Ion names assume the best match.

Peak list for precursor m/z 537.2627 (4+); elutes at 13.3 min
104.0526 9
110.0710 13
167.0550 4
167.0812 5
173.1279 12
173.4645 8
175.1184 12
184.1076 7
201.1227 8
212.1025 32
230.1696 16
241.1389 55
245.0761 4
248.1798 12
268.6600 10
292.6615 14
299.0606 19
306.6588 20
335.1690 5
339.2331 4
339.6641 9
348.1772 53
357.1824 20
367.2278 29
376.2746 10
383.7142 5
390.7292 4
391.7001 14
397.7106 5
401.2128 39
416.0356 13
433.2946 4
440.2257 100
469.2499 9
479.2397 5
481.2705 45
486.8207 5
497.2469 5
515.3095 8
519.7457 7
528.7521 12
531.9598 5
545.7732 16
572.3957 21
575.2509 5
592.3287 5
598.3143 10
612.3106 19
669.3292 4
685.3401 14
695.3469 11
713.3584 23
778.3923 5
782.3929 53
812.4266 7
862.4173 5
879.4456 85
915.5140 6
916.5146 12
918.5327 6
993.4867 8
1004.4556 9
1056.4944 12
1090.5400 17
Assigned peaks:
175.1184 → y1
401.2128 → y3
685.3401 → y5
782.3929 → y6
391.7001 → y6 2+
879.4456 → y7
440.2257 → y7 2+
993.4867 → y8
497.2469 → y8 2+
1090.5400 → y9
545.7732 → y9 2+
367.2278 → b1
481.2705 → b2
241.1389 → b2 2+
612.3106 → b3
306.6588 → b3 2+
713.3584 → b4
357.1824 → b4 2+
812.4266 → b5
1056.4944 → b7
528.7521 → b7 2+
862.4173 → y7-NH3
695.3469 → b4-H2O
348.1772 → b4-H2O 2+
397.7106 → b5-H2O 2+
519.7457 → b7-H2O 2+
339.2331 → a1
173.1279 → int(TV-CO)
184.1076 → int(PN-CO)
201.1227 → int(TV)
212.1025 → int(PN)
245.0761 → int(ED)
479.2397 → int(PPFH)
104.0526 → immonium M
110.0710 → immonium H
230.1696 → cleaved tag
Peptide: [+229.1629]-HNMTVEDPNPPFHPER
P(correct): 99%
Alternative assignments: none found
Mods: a TMT 6/10/11-plex tag on the N-terminus
Formula: C91[13C]4H141N26[15N]O28S
Explained intensity: 77%
Order taken from the database: E6-D7, F12-H13, P14-E15

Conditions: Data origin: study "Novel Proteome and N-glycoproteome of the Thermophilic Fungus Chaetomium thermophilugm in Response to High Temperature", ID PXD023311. Species sampled: Thermochaetoides thermophila. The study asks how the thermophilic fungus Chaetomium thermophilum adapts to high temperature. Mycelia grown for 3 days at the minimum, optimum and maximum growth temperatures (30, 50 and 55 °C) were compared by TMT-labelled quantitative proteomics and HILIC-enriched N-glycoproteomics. The sample: strain: CGMCC 3.17990; material: mycelium; medium: CCM medium; time: 3 days growth; temperature: 30, 50 and 55 °C mixed in one TMT set; fraction: 7. Peptides were generated by digestion with trypsin. Spectra were recorded on Q Exactive Plus using HCD fragmentation.